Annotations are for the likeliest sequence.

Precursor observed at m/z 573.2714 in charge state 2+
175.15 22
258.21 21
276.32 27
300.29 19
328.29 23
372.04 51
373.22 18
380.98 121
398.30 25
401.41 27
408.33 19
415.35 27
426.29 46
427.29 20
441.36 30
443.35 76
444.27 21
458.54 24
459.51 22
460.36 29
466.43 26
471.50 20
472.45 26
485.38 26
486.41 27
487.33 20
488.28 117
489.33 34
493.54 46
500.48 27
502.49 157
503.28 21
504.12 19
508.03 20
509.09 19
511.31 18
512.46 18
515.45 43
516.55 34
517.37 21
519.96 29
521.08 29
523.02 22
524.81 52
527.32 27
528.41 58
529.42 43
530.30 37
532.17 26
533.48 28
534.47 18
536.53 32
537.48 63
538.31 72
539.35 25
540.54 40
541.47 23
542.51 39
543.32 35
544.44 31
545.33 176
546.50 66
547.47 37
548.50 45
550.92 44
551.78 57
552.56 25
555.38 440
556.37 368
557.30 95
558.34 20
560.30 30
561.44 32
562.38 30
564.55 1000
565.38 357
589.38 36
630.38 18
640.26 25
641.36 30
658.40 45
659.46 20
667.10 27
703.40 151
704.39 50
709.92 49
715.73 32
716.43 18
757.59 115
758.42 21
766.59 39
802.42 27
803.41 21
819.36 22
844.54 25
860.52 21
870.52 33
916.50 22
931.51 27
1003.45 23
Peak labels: 258.21: y2-H2O | 276.32: y2 | 426.29: b5-NH3 | 443.35: b5 | 444.27: b5 isotope | 488.28: y4 | 489.33: y4 isotope | 502.49: y9^2+ | 564.55: prec-H2O^2+ | 589.38: y5 | 641.36: b7-NH3 | 658.40: b7 | 659.46: b7 isotope | 703.40: y6 | 704.39: y6 isotope | 802.42: y7 | 870.52: b9 | 916.50: y8 | 1003.45: y9
Proposed sequence: AASNVNTPDEK
Chance of being right: 90%
Also possible: n/a
Mods: none
Elemental formula: C46H76N14O20
Precursor error: -6.8 ppm
Bonds covered: 7 of 10
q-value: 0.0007

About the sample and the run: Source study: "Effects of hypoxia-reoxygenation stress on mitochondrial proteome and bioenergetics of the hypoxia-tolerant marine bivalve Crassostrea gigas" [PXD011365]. The sample is from Magallana gigas. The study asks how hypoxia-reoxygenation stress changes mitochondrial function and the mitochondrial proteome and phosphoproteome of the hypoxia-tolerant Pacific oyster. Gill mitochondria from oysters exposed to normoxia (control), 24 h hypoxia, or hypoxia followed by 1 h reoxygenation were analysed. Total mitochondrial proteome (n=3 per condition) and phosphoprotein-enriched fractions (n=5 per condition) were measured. Recorded for this sample: material: gill mitochondria; extract: phosphoprotein-enriched mitochondrial proteins. The proteins were cleaved with trypsin. Low-resolution MS/MS; allow 0.5 m/z on fragment masses.